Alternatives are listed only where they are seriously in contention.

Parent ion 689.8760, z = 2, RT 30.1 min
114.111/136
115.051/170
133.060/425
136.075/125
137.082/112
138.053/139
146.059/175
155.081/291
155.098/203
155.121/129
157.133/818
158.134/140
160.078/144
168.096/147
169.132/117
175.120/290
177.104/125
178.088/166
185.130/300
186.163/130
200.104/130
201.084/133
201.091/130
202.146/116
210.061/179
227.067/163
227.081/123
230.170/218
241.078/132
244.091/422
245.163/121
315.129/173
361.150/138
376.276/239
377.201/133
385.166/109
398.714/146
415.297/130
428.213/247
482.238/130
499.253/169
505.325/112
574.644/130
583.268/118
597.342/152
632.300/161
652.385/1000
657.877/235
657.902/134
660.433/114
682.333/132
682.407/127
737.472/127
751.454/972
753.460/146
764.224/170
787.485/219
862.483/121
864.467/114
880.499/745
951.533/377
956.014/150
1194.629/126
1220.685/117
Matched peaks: a2 157.13, b2 185.13, intact tag 230.17, internal DQA 315.13, y1 376.28, b4 428.21, b5 499.25, y2 505.33, y3 652.39, y4 751.45, y5-H2O 862.48, y5 880.50, y6 951.53, y8 1194.63
Best match: ALDQAEVFEK[TMT6plex] (prob. 99%)
Chemical formula: C59[13C]4H100N13[15N]O20 | Cleavages seen: 7 of 9 | Residues whose order the peaks leave open: A1-L2, D3-Q4

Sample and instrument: Conditions of this sample: organism: Haematococcus pluvialis; material: extracellular vesicles from culture medium; treatment: high light (350 µmol/m2/s) and sodium acetate (45 mM) stress; extract: exosome protein extraction kit, tryptic peptides; method: TMT labelling, HPLC fractionation, LC-MS/MS. The sample was digested using trypsin.